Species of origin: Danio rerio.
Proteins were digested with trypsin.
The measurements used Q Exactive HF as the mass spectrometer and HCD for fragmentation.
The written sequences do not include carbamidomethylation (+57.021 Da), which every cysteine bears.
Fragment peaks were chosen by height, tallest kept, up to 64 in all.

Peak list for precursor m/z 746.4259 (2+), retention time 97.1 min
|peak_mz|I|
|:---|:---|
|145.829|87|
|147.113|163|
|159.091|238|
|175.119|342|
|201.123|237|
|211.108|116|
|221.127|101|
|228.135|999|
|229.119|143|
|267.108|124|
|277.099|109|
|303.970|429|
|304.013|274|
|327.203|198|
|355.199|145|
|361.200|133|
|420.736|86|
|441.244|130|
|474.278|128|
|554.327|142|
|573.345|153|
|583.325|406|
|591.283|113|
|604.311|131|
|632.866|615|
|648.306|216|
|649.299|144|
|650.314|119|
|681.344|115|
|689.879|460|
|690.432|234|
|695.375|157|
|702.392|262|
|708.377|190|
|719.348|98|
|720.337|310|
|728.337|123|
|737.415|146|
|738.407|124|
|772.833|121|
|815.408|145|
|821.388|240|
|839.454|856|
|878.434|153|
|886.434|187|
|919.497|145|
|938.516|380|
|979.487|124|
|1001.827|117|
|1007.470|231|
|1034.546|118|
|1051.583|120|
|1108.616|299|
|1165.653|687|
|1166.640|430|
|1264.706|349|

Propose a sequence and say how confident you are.
  INVGGLVHEVLWR [99%]

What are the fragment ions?
y1 175.119, y2 361.200, y3 474.278, y4 573.345, y5 702.392, y6 839.454, y7 938.516, y9 1108.616, y10 1165.653, y10(2+) 583.325, y11 1264.706, y11(2+) 632.866, y12(2+) 689.879, b2 228.135, b3 327.203, b5 441.244, b6 554.327, b9 919.497, b2-NH3 211.108, precursor-H2O(2+) 737.415, int(EV-CO) 201.123, int(EV) 229.119, int(HE) 267.108, immonium W 159.091